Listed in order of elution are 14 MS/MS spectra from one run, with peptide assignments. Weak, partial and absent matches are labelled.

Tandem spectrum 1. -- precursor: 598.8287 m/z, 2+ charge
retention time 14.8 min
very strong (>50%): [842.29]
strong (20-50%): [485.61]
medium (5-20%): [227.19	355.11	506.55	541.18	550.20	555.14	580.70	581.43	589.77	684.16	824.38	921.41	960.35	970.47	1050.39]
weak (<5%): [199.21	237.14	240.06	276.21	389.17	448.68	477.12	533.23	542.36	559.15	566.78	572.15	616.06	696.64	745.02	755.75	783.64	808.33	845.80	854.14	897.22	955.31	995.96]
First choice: PEKPENIIEK, probability 0.99
Formula: C53H89N13O18
Calculated mass: 1195.6449 Da
Neutral mass: 1195.643 Da
Identified fragments: {"276.21": "y2", "389.17": "y3", "842.29": "y7", "970.47": "y8", "485.61": "y8 2+", "550.20": "y9 2+", "227.19": "b2", "355.11": "b3", "808.33": "b7", "921.41": "b8", "1050.39": "b9", "824.38": "y7-H2O", "199.21": "a2", "589.77": "parent-H2O 2+"}

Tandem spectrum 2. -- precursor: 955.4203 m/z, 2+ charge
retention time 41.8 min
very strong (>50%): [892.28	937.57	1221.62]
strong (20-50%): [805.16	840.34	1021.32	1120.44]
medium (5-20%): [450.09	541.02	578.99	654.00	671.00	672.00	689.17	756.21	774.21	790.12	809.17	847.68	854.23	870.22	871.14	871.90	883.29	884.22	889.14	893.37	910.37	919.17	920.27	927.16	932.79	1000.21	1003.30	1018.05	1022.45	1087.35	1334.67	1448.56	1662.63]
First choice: GSAN[Deamidated]MNITVESPEESDTK, probability 0.90
Formula: C76H124N20O35S
Calculated mass: 1908.8259 Da
Neutral mass: 1908.826 Da
Identified fragments: {"450.09": "y4", "578.99": "y5", "805.16": "y7", "892.28": "y8", "1021.32": "y9", "1120.44": "y10", "1221.62": "y11", "1334.67": "y12", "1448.56": "y13", "847.68": "y15 2+", "883.29": "y16 2+", "927.16": "y17 2+", "689.17": "b7", "889.14": "b9", "1662.63": "b16", "1003.30": "y9-H2O", "1000.21": "b10-H2O", "1087.35": "b11-H2O", "790.12": "b8 or y14 2+", "893.37": "y8 isotope", "1022.45": "y9 isotope"}

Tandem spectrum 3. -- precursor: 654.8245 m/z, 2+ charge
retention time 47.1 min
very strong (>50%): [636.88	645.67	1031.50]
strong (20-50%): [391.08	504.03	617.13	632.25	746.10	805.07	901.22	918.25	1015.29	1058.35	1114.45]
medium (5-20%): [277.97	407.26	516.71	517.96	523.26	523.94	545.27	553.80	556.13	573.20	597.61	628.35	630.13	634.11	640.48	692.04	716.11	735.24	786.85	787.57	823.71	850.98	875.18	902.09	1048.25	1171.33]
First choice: NYEDAVLLSER, probability 0.99
Formula: C56H89N15O21
Calculated mass: 1307.6357 Da
Neutral mass: 1307.634 Da
Identified fragments: {"391.08": "y3", "504.03": "y4", "617.13": "y5", "716.11": "y6", "1031.50": "y9", "597.61": "y10 2+", "277.97": "b2", "692.04": "b6", "805.07": "b7", "918.25": "b8", "901.22": "b8-NH3", "645.67": "parent-H2O 2+"}

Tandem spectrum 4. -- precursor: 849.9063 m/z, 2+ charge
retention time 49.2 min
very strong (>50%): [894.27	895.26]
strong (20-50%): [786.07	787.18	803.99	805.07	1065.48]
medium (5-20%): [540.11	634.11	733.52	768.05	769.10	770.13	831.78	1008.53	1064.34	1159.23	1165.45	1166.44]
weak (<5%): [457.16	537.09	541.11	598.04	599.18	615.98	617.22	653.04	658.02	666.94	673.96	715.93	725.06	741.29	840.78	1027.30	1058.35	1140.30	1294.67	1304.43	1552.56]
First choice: TMDGQTGLPGSIYTEK selected as M+1, probability 0.90
Formula: C72H116N18O27S
Calculated mass: 1696.7978 Da
Neutral mass: 1697.798 Da (M+1 peak)
Identified fragments: {"540.11": "y4", "894.27": "y8", "1064.34": "y10", "1165.45": "y11", "733.52": "y14 2+", "634.11": "b6", "615.98": "b6-H2O", "673.96": "b7-NH3", "786.07": "b8-H2O", "787.18": "b8-NH3", "1027.30": "b11-H2O", "1140.30": "b12-H2O", "1304.43": "b13-NH3", "541.11": "y4 isotope"}

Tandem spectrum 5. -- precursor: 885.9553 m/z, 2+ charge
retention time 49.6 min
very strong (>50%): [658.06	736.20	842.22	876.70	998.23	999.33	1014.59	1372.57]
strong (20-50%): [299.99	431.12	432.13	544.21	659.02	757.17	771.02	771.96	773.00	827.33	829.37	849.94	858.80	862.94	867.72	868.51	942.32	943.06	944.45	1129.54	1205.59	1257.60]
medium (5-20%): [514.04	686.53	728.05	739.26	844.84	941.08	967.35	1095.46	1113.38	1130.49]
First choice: IGEVN[Deamidated]QDATALNIQQR, probability 0.95
Formula: C73H123N23O28
Calculated mass: 1769.8908 Da
Neutral mass: 1769.896 Da
Identified fragments: {"431.12": "y3", "544.21": "y4", "658.06": "y5", "842.22": "y7", "1014.59": "y9", "1129.54": "y10", "1257.60": "y11", "1372.57": "y12", "736.20": "y13 2+", "829.37": "y15 2+", "299.99": "b3", "514.04": "b5", "757.17": "b7", "1113.38": "b11", "739.26": "b7-H2O", "1095.46": "b11-H2O", "876.70": "parent-H2O 2+", "659.02": "y5 isotope", "1130.49": "y10 isotope"}

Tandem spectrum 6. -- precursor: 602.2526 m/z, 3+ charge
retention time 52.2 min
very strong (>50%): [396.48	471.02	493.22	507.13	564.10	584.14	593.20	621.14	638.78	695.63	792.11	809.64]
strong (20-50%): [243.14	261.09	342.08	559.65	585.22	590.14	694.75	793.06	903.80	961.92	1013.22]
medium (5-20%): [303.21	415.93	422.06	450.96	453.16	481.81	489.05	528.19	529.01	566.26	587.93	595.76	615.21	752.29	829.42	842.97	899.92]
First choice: SYHGAVC[Nethylmaleimide]GLC[Nethylmaleimide]GNMDK, probability 0.99
Formula: C75H113N21O25S3
Calculated mass: 1803.7379 Da
Protein: Mucin-2 (Fcgbp, E9Q9C6)
Neutral mass: 1803.736 Da
Identified fragments: {"564.10": "y5", "792.11": "y6", "396.48": "y6 2+", "453.16": "y7 2+", "481.81": "y8 2+", "595.76": "y9 2+", "615.21": "b6", "422.06": "b7 2+", "450.96": "b8 2+", "1013.22": "b9", "621.14": "b10 2+", "489.05": "y4-H2O", "507.13": "y4 or b9 2+", "793.06": "y6 isotope"}

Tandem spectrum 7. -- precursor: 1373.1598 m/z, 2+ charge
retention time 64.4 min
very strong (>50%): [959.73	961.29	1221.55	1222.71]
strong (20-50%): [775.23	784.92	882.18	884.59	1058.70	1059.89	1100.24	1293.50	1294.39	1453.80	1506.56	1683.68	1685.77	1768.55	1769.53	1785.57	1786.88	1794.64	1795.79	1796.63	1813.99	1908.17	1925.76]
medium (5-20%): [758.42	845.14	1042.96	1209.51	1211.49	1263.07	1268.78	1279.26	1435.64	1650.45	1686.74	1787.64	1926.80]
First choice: IGENYQNIQNNYAYVNANNVAAASK selected as M+2, probability 0.50 or IGENYQNIQ[Deamidated]NNYAYVNANNVAAASK selected as M+1, probability 0.10 or IGENYQN[Deamidated]IQNNYAYVNANNVAAASK selected as M+1, probability 0.10 or IGEN[Deamidated]YQNIQNNYAYVNANNVAAASK selected as M+1, probability 0.05
Deamidation and a 13C precursor both add about 1 Da.
Neutral mass: 2744.305 Da (M+2 peak)
Identified fragments for the leading candidate: {"959.73": "y10", "1058.70": "y11", "1221.55": "y12", "1683.68": "y16", "1685.77": "b14", "1059.89": "y11 isotope", "1222.71": "y12 isotope", "1686.74": "b14 isotope"}

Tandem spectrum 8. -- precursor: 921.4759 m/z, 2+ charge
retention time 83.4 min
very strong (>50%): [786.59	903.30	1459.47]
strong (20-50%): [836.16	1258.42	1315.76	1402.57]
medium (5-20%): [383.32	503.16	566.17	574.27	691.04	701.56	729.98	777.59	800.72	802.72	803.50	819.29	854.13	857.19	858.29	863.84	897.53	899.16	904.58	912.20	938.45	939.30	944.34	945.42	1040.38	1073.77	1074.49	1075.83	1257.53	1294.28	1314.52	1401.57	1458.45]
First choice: VAVIGSGPSGLTC[Nethylmaleimide]AGDLAK selected as M+1, probability 0.99
Formula: C79H133N21O27S
Calculated mass: 1839.9400 Da
Neutral mass: 1840.937 Da (M+1 peak)
Identified fragments: {"503.16": "y5", "574.27": "y6", "903.30": "y8", "1257.53": "y12", "1314.52": "y13", "1401.57": "y14", "701.56": "y14 2+", "1458.45": "y15", "729.98": "y15 2+", "786.59": "y16 2+", "836.16": "y17 2+", "383.32": "b4", "938.45": "b11", "566.17": "b7-H2O", "912.20": "parent-H2O 2+"}

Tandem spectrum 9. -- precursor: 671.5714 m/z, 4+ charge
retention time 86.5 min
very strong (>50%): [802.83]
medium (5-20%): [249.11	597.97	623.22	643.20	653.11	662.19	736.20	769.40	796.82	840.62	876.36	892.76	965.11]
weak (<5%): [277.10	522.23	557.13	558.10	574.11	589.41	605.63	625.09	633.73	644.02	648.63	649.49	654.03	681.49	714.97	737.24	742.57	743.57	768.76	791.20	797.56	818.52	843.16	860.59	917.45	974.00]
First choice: YLTGQC[Nethylmaleimide]GDSHDRDLFIITNFNK selected as M+1, probability 0.90
Formula: C118H176N32O38S
Calculated mass: 2681.2544 Da
Neutral mass: 2682.256 Da (M+1 peak)
Identified fragments: {"522.23": "y4", "623.22": "y5", "860.59": "y14 2+", "802.83": "y20 3+", "277.10": "b2", "791.20": "b6", "917.45": "b15 2+", "974.00": "b16 2+", "249.11": "a2"}

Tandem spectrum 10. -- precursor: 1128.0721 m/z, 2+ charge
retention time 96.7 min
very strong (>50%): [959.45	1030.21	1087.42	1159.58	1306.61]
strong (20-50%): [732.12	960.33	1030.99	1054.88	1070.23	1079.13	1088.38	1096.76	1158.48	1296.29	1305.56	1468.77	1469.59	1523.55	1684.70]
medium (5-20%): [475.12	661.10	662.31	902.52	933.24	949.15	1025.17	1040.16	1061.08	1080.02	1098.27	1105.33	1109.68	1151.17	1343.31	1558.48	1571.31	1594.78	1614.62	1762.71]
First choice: AGLEEANTYFAQ[Deamidated]GGIASVTNLK, probability 0.65 or AGLEEANTYFAQGGIASVTNLK selected as M+1, probability 0.15 or AGLEEAN[Deamidated]TYFAQGGIASVTNLK, probability 0.10
Deamidation and a 13C precursor both add about 1 Da.
Neutral mass: 2254.130 Da
Identified fragments for the leading candidate: {"475.12": "y4", "661.10": "y6", "732.12": "y7", "902.52": "y9", "959.45": "y10", "1159.58": "y12", "1306.61": "y13", "1469.59": "y14", "1684.70": "y16", "949.15": "b9", "1296.29": "b12", "1523.55": "b15", "1594.78": "b16", "1079.13": "b10-NH3", "1762.71": "b18-H2O", "960.33": "y10 isotope", "1080.02": "b10-NH3 isotope"}

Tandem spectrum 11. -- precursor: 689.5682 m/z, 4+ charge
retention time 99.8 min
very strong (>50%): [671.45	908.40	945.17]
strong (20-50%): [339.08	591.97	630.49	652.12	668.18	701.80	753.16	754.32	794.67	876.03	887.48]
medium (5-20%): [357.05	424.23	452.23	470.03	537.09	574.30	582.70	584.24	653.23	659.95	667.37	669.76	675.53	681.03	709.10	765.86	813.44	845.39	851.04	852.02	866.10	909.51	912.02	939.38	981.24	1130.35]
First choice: NHEYDEIRDNMLGWDITDYGLGK selected as M+1, probability 0.90
Formula: C120H176N32O41S
Calculated mass: 2753.2391 Da
Neutral mass: 2754.244 Da (M+1 peak)
Identified fragments: {"537.09": "y5", "652.12": "y6", "753.16": "y7", "981.24": "y9", "584.24": "y10 2+", "669.76": "y12 2+", "765.86": "b12 2+", "887.48": "b14 2+", "945.17": "b15 2+", "630.49": "b15 3+", "668.18": "b16 3+", "701.80": "b17 3+", "794.67": "b13 2+ or b19 3+", "653.23": "y6 isotope", "754.32": "y7 isotope"}

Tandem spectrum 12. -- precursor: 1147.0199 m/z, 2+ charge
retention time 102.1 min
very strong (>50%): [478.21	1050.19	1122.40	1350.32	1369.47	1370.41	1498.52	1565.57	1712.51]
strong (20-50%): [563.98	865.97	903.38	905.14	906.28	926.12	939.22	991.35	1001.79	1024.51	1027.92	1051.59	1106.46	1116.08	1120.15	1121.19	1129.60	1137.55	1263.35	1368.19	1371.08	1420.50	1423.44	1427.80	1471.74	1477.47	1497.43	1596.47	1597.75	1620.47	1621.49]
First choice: QPLLEFSGAC[Nethylmaleimide]AGC[Nethylmaleimide]GETPYAK selected as M+1, probability 0.85
Formula: C101H150N24O33S2
Calculated mass: 2291.0239 Da
Neutral mass: 2292.025 Da (M+1 peak)
Identified fragments: {"478.21": "y4", "1050.19": "y9", "1420.50": "y12", "1477.47": "y13", "926.12": "b9-NH3", "1137.55": "parent-H2O 2+"}

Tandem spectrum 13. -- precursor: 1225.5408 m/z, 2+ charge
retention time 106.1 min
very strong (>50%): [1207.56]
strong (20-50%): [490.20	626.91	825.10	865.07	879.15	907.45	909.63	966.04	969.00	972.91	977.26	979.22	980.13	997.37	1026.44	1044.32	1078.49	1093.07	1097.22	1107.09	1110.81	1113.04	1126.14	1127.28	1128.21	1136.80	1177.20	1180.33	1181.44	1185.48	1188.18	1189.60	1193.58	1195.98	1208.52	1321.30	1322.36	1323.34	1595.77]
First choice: GPIMLDEVEC[Nethylmaleimide]TGTESSLASC[Nethylmaleimide]R selected as M+2, probability 0.45 or NVMIDEFQDTSRM[Oxidation]QWDNFR selected as M+2, probability 0.15
The evidence is split between these peptides.
Neutral mass: 2449.067 Da (M+2 peak)
Identified fragments for the leading candidate: {"490.20": "y3", "977.26": "y8", "1078.49": "y9", "969.00": "y16 2+", "1195.98": "y20 2+"}

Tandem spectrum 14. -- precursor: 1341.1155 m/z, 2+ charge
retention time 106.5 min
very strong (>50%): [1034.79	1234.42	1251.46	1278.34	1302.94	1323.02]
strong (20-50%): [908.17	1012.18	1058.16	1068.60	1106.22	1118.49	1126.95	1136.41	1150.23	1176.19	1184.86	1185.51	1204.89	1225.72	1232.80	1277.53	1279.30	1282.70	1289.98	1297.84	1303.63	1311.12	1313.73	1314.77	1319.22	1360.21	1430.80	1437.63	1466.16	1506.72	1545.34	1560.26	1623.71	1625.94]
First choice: NVVN[Deamidated]GQPFSNWWDNNSNQVAFSR, probability 0.50 or NVVNGQPFSNWWDNNSNQVAFSR selected as M+1, probability 0.10 or NVVNGQPFSN[Deamidated]WWDNNSNQVAFSR, probability 0.05 or NVVNGQ[Deamidated]PFSNWWDNNSNQVAFSR, probability 0.05
Neutral mass: 2680.216 Da
Identified fragments for the leading candidate: {"908.17": "y8", "1136.41": "y10", "1251.46": "y11", "1437.63": "y12", "1623.71": "y13", "1034.79": "y17 2+", "1184.86": "y20 2+", "1058.16": "b10", "1545.34": "b13", "1225.72": "y21-H2O 2+"}

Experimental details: enzyme=trypsin. Mass spectrometer: Orbitrap Fusion Lumos. Fragmentation method: CID. Fragments were measured at unit resolution, so match them within 0.5 m/z.